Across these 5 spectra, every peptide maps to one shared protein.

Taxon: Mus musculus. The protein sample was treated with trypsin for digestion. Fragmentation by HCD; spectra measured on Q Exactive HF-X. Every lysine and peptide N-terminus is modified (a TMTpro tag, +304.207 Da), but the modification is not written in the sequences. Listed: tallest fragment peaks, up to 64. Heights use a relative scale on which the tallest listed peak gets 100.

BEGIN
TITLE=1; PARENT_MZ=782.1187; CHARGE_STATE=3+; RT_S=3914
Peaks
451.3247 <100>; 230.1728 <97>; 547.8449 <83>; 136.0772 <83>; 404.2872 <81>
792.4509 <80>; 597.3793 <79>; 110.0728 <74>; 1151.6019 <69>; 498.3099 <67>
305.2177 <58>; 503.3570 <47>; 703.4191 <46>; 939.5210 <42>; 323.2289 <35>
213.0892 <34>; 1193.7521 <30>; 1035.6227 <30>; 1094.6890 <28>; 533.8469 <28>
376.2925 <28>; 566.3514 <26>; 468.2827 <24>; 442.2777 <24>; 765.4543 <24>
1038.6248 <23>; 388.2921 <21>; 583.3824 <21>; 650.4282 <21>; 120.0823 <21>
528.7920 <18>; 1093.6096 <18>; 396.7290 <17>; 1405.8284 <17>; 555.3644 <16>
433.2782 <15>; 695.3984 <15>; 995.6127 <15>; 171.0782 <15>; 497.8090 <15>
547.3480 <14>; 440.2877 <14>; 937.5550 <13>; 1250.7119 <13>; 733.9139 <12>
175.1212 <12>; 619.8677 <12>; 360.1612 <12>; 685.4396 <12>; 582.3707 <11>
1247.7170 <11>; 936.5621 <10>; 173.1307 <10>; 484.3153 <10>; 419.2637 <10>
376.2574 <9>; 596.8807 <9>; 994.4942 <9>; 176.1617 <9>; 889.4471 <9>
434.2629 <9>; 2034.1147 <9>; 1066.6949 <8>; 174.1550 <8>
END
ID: EKEVVPDFPEDK
Conf.: confident
Ion assignments: y(1) (451.32), b(4)++ (547.84), y(4) (792.45), b(5)++ (597.38), y(7) (1151.60), b(3)++ (498.31), whole tag (305.22), b(7)++ (703.42), y(5) (939.52), internal-PD (213.09), b(5) (1193.75), b(4) (1094.69), y(2) (566.35), immonium F (120.08), y(4)++ (396.73), b(7) (1405.83), y(3) (695.40), b(3) (995.61), internal-PDF (360.16), b(1) (434.26)

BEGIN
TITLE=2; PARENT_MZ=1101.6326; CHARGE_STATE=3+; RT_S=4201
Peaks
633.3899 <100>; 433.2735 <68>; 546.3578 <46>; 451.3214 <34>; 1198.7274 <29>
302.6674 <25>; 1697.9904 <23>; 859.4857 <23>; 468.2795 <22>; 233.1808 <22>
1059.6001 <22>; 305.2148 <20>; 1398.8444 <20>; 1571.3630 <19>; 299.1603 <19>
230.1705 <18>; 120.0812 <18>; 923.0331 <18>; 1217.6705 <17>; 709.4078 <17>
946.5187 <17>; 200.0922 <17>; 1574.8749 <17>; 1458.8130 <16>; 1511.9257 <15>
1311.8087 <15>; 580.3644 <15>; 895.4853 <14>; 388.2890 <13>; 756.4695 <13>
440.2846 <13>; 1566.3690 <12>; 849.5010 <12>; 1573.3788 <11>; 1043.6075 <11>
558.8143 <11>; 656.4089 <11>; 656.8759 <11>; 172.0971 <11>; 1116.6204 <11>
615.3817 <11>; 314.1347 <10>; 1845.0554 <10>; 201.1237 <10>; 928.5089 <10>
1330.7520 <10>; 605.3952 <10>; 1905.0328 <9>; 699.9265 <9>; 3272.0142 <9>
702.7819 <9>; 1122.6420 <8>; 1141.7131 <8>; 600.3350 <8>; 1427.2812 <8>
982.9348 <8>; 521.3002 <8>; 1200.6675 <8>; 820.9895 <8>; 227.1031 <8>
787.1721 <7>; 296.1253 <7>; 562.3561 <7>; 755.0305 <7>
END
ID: QLSPESLGTLQFGELSLGKEEK
Conf.: confident
Ion assignments: b(3) (633.39), b(1) (433.27), b(2) (546.36), y(1) (451.32), y(5) (1198.73), y(10) (1697.99), b(5) (859.49), b(7) (1059.60), whole tag (305.21), y(7) (1398.84), immonium F (120.08), y(11)++ (923.03), b(9) (1217.67), y(3) (709.41), b(6) (946.52), b(11) (1458.81), y(8) (1511.93), y(6) (1311.81), y(2) (580.36), y(8)++ (756.47), y(10)++ (849.50), y(13)++ (1043.61), y(6)++ (656.41), b(8) (1116.62), b(3)-H2O (615.38), internal-SPE (314.13), y(11) (1845.06), internal-LS (201.12), b(6)-H2O (928.51), b(10) (1330.75), a(3) (605.40), b(15) (1905.03), y(7)++ (699.93), y(15)++ (1122.64), y(4) (1141.71), y(21)-NH3++ (1427.28), y(9)++ (820.99), internal-PE (227.10), internal-SPE-H2O (296.13), y(2)-H2O (562.36)

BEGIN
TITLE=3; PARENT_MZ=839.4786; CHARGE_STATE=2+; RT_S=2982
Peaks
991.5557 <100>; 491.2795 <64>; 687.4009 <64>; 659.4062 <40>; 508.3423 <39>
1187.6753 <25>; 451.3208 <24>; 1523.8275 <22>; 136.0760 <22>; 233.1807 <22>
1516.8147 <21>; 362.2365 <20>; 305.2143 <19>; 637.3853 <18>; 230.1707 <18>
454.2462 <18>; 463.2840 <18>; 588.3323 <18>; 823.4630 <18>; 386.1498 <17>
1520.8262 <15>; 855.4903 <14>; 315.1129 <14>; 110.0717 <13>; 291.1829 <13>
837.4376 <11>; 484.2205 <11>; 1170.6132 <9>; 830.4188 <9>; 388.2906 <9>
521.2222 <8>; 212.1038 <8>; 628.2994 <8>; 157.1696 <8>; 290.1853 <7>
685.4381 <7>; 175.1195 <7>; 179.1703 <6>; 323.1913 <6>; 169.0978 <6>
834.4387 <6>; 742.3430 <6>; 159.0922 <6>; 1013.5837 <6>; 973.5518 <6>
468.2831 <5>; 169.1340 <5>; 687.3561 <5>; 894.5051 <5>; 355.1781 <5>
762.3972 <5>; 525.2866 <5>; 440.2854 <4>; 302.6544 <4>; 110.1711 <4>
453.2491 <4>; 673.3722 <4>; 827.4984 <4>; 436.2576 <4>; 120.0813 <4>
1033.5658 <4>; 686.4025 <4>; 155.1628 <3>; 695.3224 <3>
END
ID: GEPVPAWEGK
Conf.: confident
Ion assignments: y(6) (991.56), b(2) (491.28), b(4) (687.40), a(4) (659.41), y(2) (508.34), y(8) (1187.68), y(1) (451.32), b(1) (362.24), whole tag (305.21), y(3) (637.39), internal-VPAW (454.25), a(2) (463.28), b(3) (588.33), y(4) (823.46), b(6) (855.49), internal-PAWE (484.22), b(8) (1170.61), internal-PA (169.10), immonium W (159.09), y(6)-H2O (973.55), y(5) (894.51), internal-PAW (355.18), a(6) (827.50)

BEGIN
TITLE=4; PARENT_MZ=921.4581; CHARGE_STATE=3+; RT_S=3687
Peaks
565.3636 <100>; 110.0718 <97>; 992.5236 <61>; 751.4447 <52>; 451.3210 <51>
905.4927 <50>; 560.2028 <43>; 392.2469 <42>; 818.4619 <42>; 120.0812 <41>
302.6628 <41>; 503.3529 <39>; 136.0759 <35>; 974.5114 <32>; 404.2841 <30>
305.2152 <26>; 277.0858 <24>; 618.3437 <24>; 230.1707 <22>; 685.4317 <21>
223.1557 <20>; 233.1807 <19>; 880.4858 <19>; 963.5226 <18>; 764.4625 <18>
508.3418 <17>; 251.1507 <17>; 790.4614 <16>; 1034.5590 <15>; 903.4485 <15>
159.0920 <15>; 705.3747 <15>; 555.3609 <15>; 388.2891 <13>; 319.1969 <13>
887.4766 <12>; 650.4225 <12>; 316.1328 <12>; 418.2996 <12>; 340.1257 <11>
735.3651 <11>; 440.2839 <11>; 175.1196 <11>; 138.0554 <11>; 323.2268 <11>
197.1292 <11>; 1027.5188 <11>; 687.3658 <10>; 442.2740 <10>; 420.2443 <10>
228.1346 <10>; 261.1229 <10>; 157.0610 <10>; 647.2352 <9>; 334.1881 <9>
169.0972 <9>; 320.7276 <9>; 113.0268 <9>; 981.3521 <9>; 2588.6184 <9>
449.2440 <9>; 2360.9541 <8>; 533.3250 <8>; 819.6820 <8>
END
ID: SPESLSSPAM(+15.99)EDLAM(+15.99)EWGGK
Conf.: confident
Ion assignments: y(3) (565.36), b(7) (992.52), y(4) (751.44), y(1) (451.32), b(6) (905.49), internal-PAM(+15.99)ED (560.20), b(1) (392.25), b(5) (818.46), b(7)-H2O (974.51), whole tag (305.22), b(3) (618.34), y(5) (880.49), y(6)-CH4SO (963.52), y(2) (508.34), a(5) (790.46), y(7)-CH4SO (1034.56), immonium W (159.09), b(4) (705.37), b(6)-H2O (887.48), internal-PAM(+15.99) (316.13), y(6) (1027.52), b(4)-H2O (687.37)

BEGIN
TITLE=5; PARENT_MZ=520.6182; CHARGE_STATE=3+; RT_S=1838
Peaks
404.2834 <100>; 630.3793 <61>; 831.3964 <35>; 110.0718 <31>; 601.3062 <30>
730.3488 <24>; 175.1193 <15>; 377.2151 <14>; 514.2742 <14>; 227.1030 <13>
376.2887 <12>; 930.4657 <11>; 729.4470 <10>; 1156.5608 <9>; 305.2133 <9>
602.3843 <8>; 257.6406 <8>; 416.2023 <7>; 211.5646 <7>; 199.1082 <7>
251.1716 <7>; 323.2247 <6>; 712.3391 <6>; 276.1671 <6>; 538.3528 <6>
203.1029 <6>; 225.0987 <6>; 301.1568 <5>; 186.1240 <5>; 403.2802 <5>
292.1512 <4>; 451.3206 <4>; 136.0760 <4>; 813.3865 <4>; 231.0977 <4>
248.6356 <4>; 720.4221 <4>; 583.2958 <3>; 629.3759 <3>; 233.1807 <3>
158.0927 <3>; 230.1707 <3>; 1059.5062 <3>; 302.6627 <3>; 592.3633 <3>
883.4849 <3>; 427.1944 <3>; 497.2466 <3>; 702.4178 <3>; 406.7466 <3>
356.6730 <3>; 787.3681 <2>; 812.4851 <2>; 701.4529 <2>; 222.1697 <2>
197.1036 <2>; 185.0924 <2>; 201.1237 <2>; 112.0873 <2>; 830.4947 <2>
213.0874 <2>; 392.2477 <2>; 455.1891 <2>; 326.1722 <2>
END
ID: VPEVTESHTTR
Conf.: confident
Ion assignments: b(1) (404.28), b(3) (630.38), y(7) (831.40), immonium H (110.07), y(5) (601.31), y(6) (730.35), y(1) (175.12), y(3) (377.22), y(4) (514.27), internal-PE (227.10), a(1) (376.29), y(8) (930.47), b(4) (729.45), y(10) (1156.56), whole tag (305.21), a(3) (602.38), y(4)++ (257.64), y(7)++ (416.20), internal-PE-CO (199.11), y(6)-H2O (712.34), y(2) (276.17), internal-TT (203.10), internal-SH (225.10), y(5)++ (301.16), y(5)-H2O++ (292.15), y(7)-H2O (813.39), internal-TE (231.10), y(4)-H2O++ (248.64), y(5)-H2O (583.30), y(1)-NH3 (158.09), y(9) (1059.51), internal-SHTT (427.19), y(4)-NH3 (497.25), y(6)-H2O++ (356.67), b(5)-H2O (812.49), a(4) (701.45), internal-SH-CO (197.10), internal-TT-H2O (185.09), internal-VT (201.12), immonium R-NH3 (112.09), b(5) (830.49), internal-TE-H2O (213.09), internal-TESH (455.19), internal-PEV (326.17)

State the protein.
Microtubule-associated protein 1A (Map1a, Q9QYR6).